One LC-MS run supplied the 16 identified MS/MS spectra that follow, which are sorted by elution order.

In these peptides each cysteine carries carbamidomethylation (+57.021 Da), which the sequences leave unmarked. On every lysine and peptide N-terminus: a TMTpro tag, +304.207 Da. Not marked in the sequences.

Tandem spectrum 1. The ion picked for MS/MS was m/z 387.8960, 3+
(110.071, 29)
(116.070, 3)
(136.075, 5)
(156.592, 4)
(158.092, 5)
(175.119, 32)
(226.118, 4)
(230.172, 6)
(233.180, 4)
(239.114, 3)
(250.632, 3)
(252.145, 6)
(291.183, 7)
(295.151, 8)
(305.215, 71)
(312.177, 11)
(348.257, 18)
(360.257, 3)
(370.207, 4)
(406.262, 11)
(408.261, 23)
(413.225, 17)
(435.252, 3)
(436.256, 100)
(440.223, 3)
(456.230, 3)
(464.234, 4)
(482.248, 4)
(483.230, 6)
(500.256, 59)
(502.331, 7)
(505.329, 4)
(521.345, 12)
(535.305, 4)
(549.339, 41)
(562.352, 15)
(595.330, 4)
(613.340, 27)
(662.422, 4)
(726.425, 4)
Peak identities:
imm. H 110.071
y2 2+ 156.592
y1-NH3 158.092
y1 175.119
int TH 239.114
y4 2+ 250.632
y2-NH3 295.151
whole tag 305.215
y2 312.177
a1 408.261
y3 413.225
b1 436.256
y4-H2O 482.248
y4-NH3 483.230
y4 500.256
a2 521.345
b2 549.339
y5-H2O 595.330
y5 613.340
b3 662.422
y6 726.425
Potential peptides:
1. MILSTHR - 0.99

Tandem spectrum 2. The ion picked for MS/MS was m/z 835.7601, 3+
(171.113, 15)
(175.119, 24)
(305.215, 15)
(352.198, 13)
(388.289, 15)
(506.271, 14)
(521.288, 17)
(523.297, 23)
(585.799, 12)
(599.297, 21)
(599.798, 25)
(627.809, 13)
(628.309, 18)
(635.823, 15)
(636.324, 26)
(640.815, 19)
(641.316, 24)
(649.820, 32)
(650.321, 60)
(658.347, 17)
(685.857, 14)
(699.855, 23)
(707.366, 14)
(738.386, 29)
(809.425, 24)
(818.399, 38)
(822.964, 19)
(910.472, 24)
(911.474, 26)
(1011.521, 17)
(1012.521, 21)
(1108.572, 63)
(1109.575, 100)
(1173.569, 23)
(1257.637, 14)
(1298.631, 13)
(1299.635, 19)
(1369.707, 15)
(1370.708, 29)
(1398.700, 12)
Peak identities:
y1 175.119
whole tag 305.215
y3-NH3 352.198
y5 523.297
b6 2+ 599.297
b6 2+ M+1 599.798
b7-H2O 2+ 640.815
b7-H2O 2+ M+1 641.316
b7 2+ 649.820
y8 738.386
y9 809.425
y10 910.472
y10 M+1 911.474
y11 1011.521
y11 M+1 1012.521
y12 1108.572
b7 1298.631
b7 M+1 1299.635
Potential peptides:
1. RYWEEETVPTTAGASPGPPR - 0.90

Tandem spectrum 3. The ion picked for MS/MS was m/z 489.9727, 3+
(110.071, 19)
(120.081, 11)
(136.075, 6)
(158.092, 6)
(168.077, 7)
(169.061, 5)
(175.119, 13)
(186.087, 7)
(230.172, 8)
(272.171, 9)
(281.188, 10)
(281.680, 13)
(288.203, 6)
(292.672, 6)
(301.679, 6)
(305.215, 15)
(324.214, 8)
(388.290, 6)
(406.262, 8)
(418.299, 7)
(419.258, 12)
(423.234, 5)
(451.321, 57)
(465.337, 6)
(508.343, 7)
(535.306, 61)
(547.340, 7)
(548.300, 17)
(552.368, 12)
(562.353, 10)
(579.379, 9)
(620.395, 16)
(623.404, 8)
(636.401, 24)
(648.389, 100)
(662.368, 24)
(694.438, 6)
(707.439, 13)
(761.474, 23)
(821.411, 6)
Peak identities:
int GQ-CO 158.092
int GQ 186.087
y2-NH3 2+ 281.680
whole tag 305.215
b1 406.262
y1 451.321
b2 535.306
y2-NH3 562.353
y2 579.379
a3 620.395
y3 636.401
b3 648.389
y4 707.439
b4 761.474
Potential peptides:
1. TELLAGQK - 0.99

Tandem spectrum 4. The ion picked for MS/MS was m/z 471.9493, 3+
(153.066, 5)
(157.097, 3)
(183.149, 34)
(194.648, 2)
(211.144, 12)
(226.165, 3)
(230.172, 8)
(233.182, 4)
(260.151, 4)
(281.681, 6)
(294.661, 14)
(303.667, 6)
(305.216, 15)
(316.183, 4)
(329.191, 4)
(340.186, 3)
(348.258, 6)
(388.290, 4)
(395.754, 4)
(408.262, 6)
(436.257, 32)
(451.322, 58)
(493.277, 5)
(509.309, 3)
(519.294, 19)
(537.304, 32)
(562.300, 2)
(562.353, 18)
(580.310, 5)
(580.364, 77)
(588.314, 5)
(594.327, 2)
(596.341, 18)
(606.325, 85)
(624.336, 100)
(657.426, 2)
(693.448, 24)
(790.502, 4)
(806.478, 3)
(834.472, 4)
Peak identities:
int PL-CO 183.149
int PL 211.144
y1 2+ 226.165
y2-H2O 2+ 281.681
whole tag 305.216
int PLE 340.186
y4 2+ 395.754
a1 408.262
b1 436.257
y1 451.322
a2 509.309
b2-H2O 519.294
b2 537.304
y2-H2O 562.353
y2 580.364
a3 596.341
b3-H2O 606.325
b3 624.336
y3 693.448
y4 790.502
a5 806.478
b5 834.472
Potential peptides:
1. MTSPLEK - 0.99

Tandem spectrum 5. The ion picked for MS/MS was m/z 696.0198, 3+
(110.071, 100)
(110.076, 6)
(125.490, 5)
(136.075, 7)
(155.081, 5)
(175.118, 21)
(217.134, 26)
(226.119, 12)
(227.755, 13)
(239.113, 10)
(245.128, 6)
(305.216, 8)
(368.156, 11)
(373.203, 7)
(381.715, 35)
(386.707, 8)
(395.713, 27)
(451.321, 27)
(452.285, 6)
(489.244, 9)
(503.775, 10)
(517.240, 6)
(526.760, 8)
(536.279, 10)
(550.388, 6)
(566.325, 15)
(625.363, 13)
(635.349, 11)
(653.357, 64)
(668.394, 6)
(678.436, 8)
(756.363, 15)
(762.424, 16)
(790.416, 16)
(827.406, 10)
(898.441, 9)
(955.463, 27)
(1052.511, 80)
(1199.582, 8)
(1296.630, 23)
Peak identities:
imm. H 110.071
imm. Y 136.075
int PG 155.081
y1 175.118
int PF-CO 217.134
int PGA 226.119
int PF 245.128
whole tag 305.216
b4-H2O 2+ 386.707
b4 2+ 395.713
b1 452.285
int PGAAGY 517.240
y10 2+ 526.760
y4 536.279
b2 566.325
a3 625.363
b3-H2O 635.349
b3 653.357
y6 756.363
a4 762.424
b4 790.416
y7 827.406
y8 898.441
y9 955.463
y10 1052.511
y11 1199.582
y12 1296.630
Potential peptides:
1. FNSHPFPGAAGYPTYR - 0.99

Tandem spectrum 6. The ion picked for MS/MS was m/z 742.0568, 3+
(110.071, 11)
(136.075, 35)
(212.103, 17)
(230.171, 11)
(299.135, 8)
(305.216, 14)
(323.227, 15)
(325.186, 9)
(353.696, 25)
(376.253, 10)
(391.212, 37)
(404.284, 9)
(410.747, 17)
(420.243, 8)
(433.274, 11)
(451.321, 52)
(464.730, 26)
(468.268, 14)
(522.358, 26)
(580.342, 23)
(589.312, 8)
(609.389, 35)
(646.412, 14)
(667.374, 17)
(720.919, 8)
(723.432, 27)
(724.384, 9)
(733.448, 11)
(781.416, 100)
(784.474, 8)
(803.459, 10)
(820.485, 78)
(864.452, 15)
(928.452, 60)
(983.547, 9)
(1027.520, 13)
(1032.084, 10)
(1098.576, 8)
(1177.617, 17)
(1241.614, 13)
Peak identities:
imm. Y 136.075
int PN 212.103
int PNS 299.135
whole tag 305.216
b1 376.253
y5 2+ 410.747
b2 433.274
y1 451.321
y2 522.358
b3 580.342
y3 609.389
b4 667.374
y4 723.432
b6 781.416
y5-NH3 803.459
y5 820.485
b7-CH4SO 864.452
b7 928.452
y6 983.547
b8 1027.520
y7 1098.576
b10-CH4SO 1177.617
b10 1241.614
Potential peptides:
1. AGFSGGM[Oxidation]VVDYPNSAK - 0.99

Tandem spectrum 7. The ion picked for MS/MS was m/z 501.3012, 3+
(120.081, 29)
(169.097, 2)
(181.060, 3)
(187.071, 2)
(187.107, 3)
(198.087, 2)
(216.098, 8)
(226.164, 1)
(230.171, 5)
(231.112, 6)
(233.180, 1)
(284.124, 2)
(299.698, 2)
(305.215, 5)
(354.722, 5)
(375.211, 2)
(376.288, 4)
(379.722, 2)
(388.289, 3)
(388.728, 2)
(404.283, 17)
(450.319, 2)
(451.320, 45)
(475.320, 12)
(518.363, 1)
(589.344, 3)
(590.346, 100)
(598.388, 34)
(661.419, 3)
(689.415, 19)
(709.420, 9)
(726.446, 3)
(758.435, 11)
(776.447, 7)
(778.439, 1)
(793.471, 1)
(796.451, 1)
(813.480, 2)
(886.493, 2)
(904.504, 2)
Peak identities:
imm. F 120.081
int VS-H2O 169.097
int AD 187.071
int VS 187.107
int SQ-H2O 198.087
int SQ 216.098
y1 2+ 226.164
y2 2+ 299.698
whole tag 305.215
a1 376.288
b1 404.283
y1 451.320
b2 475.320
b3 590.346
y2 598.388
a4 661.419
b4 689.415
y3-NH3 709.420
y3 726.446
b5-H2O 758.435
b5 776.447
y4-NH3 796.451
y4 813.480
b6-H2O 886.493
b6 904.504
Potential peptides:
1. VADVSQFK - 0.99

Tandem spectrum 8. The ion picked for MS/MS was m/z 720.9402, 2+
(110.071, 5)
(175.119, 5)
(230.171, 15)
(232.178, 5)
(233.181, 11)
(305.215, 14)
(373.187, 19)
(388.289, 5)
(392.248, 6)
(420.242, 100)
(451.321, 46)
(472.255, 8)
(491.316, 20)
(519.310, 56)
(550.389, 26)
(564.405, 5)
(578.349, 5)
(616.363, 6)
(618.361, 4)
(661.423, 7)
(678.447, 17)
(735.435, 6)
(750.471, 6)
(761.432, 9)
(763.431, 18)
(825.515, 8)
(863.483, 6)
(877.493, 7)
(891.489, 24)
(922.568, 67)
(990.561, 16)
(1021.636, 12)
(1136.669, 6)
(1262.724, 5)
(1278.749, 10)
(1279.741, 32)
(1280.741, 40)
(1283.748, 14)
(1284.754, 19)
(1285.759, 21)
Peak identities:
whole tag 305.215
int PFQ 373.187
a1 392.248
b1 420.242
y1 451.321
int VPFQ 472.255
a2 491.316
b2 519.310
y2 550.389
b3 616.363
y3-NH3 661.423
y3 678.447
a4 735.435
b4 763.431
y4 825.515
b5 891.489
y5 922.568
b6 990.561
y6 1021.636
Potential peptides:
1. DVPFQVK - 0.99

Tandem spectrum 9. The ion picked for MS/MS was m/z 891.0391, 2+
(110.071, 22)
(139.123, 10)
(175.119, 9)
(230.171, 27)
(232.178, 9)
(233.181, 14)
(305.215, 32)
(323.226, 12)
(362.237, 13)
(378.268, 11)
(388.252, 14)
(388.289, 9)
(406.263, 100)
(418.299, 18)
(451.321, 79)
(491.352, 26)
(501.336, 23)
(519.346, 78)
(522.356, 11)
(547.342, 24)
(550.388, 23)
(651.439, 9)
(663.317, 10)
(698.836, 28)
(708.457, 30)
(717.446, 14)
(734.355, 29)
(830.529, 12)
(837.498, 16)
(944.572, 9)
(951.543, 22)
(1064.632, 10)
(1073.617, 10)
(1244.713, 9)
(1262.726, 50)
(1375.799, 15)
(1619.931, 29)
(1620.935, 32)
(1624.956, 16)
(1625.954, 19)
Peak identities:
whole tag 305.215
a1 378.268
b1 406.263
y1 451.321
a2 491.352
b2-H2O 501.336
b2 519.346
y2 550.388
y3 651.439
y4 708.457
b4 717.446
b5 830.529
y5 837.498
b6 944.572
y6 951.543
y7 1064.632
b7 1073.617
y9-H2O 1244.713
y9 1262.726
y10 1375.799
Potential peptides:
1. TIPTLNEGTVK - 0.99

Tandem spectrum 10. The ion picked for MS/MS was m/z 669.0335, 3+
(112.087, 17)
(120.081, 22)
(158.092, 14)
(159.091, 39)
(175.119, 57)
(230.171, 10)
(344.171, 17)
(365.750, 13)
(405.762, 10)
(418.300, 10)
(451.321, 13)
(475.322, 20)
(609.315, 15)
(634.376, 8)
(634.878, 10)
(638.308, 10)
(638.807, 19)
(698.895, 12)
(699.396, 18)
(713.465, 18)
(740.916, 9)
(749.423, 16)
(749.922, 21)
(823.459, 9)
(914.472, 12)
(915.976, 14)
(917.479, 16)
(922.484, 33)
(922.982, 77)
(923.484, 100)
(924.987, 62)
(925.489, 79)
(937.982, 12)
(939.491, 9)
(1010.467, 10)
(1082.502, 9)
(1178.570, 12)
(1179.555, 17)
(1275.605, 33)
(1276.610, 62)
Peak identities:
imm. R-NH3 112.087
imm. F 120.081
y1-NH3 158.092
imm. W 159.091
y1 175.119
y2-NH3 344.171
b4 2+ 365.750
b5-NH3 2+ 405.762
b1 418.300
b2 475.322
y4 609.315
b10 2+ 634.376
b10 2+ M+1 634.878
y11 2+ 638.308
b11 2+ 698.895
b11 2+ M+1 699.396
b4-NH3 713.465
b12-NH3 2+ 740.916
b12 2+ 749.423
b12 2+ M+1 749.922
y8 1010.467
y10 1178.570
y11 1275.605
Potential peptides:
1. LGVRPPASGQETFWR - 0.99

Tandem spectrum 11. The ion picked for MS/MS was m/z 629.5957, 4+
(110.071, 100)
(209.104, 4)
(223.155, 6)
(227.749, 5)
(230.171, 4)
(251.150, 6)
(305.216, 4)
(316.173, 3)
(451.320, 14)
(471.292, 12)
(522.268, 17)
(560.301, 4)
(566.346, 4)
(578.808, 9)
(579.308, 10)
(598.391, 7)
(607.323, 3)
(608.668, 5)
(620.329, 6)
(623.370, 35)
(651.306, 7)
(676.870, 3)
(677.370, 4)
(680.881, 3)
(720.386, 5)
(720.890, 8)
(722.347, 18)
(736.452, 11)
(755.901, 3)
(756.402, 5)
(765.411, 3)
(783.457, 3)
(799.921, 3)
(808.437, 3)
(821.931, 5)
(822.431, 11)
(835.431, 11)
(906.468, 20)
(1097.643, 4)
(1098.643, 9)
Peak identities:
imm. H 110.071
int AH 209.104
int HL-CO 223.155
int HL 251.150
whole tag 305.216
y1 451.320
b7 2+ 522.268
y2 566.346
b8 2+ 578.808
b8 2+ M+1 579.308
b9-H2O 2+ 620.329
y3 623.370
b3 651.306
b10-H2O 2+ 676.870
b10-H2O 2+ M+1 677.370
b11-H2O 2+ 720.386
b11-H2O 2+ M+1 720.890
b4 722.347
y4 736.452
b12-H2O 2+ 755.901
b12-H2O 2+ M+1 756.402
b13 2+ 821.931
b5 835.431
b6 906.468
Potential peptides:
1. EGCALAHLTLSANHLGDK - 0.99

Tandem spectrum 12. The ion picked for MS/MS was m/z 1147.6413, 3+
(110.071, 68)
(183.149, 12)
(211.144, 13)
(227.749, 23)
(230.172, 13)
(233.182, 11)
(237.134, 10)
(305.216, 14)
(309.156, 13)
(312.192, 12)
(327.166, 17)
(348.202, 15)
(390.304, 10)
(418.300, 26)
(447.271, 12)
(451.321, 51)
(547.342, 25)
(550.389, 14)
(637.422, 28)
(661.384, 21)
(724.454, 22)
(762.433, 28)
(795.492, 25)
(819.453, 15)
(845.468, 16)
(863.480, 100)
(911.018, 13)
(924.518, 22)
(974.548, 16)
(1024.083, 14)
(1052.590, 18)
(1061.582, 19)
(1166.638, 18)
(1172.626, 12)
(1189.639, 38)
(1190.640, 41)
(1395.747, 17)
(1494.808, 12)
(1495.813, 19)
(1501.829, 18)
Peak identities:
imm. H 110.071
int PL-CO 183.149
int PL 211.144
int HV 237.134
whole tag 305.216
int PTQ-H2O 309.156
int PLT 312.192
int PTQ 327.166
int PLH 348.202
a1 390.304
b1 418.300
int PLHV 447.271
y1 451.321
b2 547.342
y2 550.389
y3 637.422
b3 661.384
y4 724.454
b4 762.433
y5 795.492
b5-H2O 845.468
b5 863.480
y8 1052.590
b7 1061.582
y9 1166.638
b8-NH3 1172.626
b8 1189.639
b8 M+1 1190.640
y11 1395.747
y12 1494.808
y12 M+1 1495.813
Potential peptides:
1. LENTTPTQPLTPLHVVTQNGAEASSVK - 0.90

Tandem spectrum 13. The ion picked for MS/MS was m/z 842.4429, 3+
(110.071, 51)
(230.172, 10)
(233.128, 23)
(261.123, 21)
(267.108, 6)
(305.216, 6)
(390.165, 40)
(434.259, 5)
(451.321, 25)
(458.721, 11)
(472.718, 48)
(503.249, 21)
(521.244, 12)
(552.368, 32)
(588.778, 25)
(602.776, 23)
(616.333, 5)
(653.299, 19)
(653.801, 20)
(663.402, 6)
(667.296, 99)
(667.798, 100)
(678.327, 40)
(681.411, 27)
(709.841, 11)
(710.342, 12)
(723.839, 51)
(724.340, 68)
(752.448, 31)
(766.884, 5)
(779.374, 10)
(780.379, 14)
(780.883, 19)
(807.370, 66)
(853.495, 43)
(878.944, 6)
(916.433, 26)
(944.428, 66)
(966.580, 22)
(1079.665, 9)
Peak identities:
imm. H 110.071
int PY-CO 233.128
int PY 261.123
int EH 267.108
whole tag 305.216
int PYE 390.165
b1 434.259
y1 451.321
b5 2+ 472.718
int PYEL 503.249
b6 2+ 521.244
y2 552.368
b7 2+ 602.776
int PYELL 616.333
y3-H2O 663.402
b8 2+ 667.296
b8 2+ M+1 667.798
b3 678.327
y3 681.411
b9 2+ 723.839
b9 2+ M+1 724.340
y4 752.448
a4 779.374
b10 2+ 780.379
b10 2+ M+1 780.883
b4 807.370
y5 853.495
a5 916.433
b5 944.428
y6 966.580
y7 1079.665
Potential peptides:
1. EEDEHPYELLLTAETK - 0.90

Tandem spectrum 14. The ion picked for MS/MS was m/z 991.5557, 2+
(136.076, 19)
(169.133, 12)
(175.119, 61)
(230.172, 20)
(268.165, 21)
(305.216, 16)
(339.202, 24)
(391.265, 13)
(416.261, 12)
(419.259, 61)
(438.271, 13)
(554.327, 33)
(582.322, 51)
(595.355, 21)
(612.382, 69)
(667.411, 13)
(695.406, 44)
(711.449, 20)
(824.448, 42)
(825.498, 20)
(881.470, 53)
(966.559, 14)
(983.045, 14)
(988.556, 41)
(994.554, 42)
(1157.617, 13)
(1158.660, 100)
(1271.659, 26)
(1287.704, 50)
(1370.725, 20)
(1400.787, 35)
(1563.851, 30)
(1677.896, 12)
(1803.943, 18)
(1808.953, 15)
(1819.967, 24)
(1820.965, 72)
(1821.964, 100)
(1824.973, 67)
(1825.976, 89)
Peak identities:
imm. Y 136.076
y1 175.119
int PVA 268.165
whole tag 305.216
int PVAA 339.202
a1 391.265
y4 416.261
b1 419.259
int PVAAV 438.271
a2 554.327
b2 582.322
y6-NH3 595.355
y6 612.382
a3 667.411
b3 695.406
y7 711.449
b4 824.448
y8 825.498
b5 881.470
a6 966.559
precursor-NH3 2+ 983.045
y9 988.556
b6 994.554
b7 1157.617
y11 1158.660
b8 1271.659
y12 1287.704
b9 1370.725
y13 1400.787
y14 1563.851
Potential peptides:
1. NYLEGIYNVPVAAVR - 0.99

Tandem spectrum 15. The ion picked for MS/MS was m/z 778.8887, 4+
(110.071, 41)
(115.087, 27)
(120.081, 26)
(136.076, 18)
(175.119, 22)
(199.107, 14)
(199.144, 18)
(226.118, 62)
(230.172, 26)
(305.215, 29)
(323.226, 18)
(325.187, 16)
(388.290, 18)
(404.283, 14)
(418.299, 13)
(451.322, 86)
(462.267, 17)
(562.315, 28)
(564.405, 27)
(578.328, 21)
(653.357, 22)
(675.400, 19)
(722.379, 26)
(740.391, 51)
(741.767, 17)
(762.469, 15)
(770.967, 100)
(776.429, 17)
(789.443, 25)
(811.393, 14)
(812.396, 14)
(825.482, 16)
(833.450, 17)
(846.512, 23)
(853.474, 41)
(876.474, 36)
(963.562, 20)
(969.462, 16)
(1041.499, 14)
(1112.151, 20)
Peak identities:
imm. F 120.081
y1 175.119
whole tag 305.215
y4 462.267
b2 578.328
b4 776.429
y7 811.393
y7 M+1 812.396
b5 833.450
y9 969.462
Potential peptides:
1. WSPTGPATSNPNSNIMLASASFDSTVR - 0.90

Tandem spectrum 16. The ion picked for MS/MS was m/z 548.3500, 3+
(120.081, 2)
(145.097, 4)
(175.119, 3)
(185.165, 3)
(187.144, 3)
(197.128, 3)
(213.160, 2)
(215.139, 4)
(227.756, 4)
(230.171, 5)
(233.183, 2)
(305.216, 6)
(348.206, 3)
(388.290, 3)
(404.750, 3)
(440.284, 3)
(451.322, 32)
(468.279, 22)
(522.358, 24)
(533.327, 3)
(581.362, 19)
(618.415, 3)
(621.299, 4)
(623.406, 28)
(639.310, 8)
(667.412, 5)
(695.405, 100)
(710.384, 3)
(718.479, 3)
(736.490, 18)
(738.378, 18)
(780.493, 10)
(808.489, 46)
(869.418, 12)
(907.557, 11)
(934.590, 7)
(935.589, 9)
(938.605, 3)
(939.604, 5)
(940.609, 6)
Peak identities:
int IV-CO 185.165
int LT-CO 187.144
int LT-H2O 197.128
int IV 213.160
int LT 215.139
whole tag 305.216
a1 440.284
y1 451.322
b1 468.279
y2 522.358
b2 581.362
y3 623.406
a3 667.412
b3 695.405
y4-H2O 718.479
y4 736.490
a4 780.493
b4 808.489
b5 907.557
Potential peptides:
1. YLNIVLTAK - 0.99

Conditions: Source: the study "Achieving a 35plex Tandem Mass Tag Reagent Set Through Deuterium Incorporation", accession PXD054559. organism=Homo sapiens. Sample details: material: cells. Proteolysis was carried out with trypsin. The spectra were recorded with HCD fragmentation.